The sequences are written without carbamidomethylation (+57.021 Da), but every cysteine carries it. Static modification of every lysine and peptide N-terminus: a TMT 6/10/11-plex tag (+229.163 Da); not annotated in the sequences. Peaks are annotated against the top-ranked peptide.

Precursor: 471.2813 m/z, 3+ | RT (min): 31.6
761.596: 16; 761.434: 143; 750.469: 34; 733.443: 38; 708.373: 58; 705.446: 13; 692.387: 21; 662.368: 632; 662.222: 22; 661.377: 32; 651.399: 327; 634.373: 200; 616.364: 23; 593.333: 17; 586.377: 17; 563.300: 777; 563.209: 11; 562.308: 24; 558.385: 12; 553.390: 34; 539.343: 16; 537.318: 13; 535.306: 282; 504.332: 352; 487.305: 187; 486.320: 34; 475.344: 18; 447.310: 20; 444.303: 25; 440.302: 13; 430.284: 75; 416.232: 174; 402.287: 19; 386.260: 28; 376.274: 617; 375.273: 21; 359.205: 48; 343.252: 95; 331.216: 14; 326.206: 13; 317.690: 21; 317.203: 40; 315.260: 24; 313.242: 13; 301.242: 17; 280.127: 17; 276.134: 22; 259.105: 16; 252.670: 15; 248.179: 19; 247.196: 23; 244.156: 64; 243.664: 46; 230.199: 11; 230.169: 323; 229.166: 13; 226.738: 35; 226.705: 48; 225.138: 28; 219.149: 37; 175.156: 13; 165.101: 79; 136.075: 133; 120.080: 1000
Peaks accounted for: 376.274: y1, 504.332: y2, 252.670: y2 2+, 651.399: y3, 326.206: y3 2+, 750.469: y4, 416.232: b2, 563.300: b3, 662.368: b4, 761.434: b5, 486.320: y2-H2O, 487.305: y2-NH3, 244.156: y2-NH3 2+, 634.373: y3-NH3, 317.690: y3-NH3 2+, 733.443: y4-NH3, 331.216: a1, 535.306: a3, 276.134: int. FQ, 120.080: F immonium, 230.169: cleaved tag
Interpretation: EGFVVFQK
Conf.: 99%
Modifications: only the fixed ones
Calculated monoisotopic mass: 1410.8277 Da
Share of listed intensity explained: 80%
Bond coverage: 6 of 7

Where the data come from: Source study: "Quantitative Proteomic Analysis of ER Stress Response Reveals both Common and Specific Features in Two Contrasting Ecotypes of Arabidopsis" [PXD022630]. organism=Arabidopsis thaliana. Experimental condition: material: whole seedlings. For digestion, trypsin was used. For these measurements the instrument was Q Exactive and fragmentation was done by HCD.